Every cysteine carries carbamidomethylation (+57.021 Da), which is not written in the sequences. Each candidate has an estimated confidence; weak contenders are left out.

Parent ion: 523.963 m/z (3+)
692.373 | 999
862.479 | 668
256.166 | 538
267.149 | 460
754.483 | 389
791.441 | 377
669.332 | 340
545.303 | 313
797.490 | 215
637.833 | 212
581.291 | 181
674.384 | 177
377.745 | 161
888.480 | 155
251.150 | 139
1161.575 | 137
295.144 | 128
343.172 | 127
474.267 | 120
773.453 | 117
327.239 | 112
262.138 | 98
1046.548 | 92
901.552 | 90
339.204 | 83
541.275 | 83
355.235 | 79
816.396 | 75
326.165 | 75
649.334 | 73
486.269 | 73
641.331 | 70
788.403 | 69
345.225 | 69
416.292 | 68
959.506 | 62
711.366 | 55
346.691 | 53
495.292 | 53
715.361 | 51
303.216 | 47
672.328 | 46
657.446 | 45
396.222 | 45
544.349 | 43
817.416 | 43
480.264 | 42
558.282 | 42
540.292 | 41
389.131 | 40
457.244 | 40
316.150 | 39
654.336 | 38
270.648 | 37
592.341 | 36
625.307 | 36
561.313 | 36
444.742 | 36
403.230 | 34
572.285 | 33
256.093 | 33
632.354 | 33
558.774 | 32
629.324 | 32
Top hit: RGEPTQFPLQGVIK (strong, 90%)
PTMs: none | Elemental formula: C71H116N20O20 | Monoisotopic mass: 1568.8675 Da | Bonds covered: 6 of 13 | Stretches of unproven order: R1-E3, P4-T5, P8-L9, G11-K14
Ions assigned: 416.292 y4; 544.349 y5 +Q; 754.483 y7 +PL; 377.745 y7²⁺; 901.552 y8 +F; 343.172 b3 +RGE; 541.275 b5 +PT; 669.332 b6 +Q; 816.396 b7 +F; 262.138 b5-H2O²⁺; 326.165 b6-H2O²⁺; 788.403 a7
Likely interfering peptide: ALAVFAEAVR, charge 2, m/z 523.80; its peaks: 256.166 b3; 345.225 y3; 355.235 b4; 474.267 y4; 545.303 y5; 692.373 y6; 791.441 y7; 862.479 y8

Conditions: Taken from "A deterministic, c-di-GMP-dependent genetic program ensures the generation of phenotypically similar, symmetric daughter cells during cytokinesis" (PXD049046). The material is from Myxococcus xanthus. The sample was digested using trypsin. The measurements used Orbitrap Exploris 480 as the mass spectrometer and HCD for fragmentation.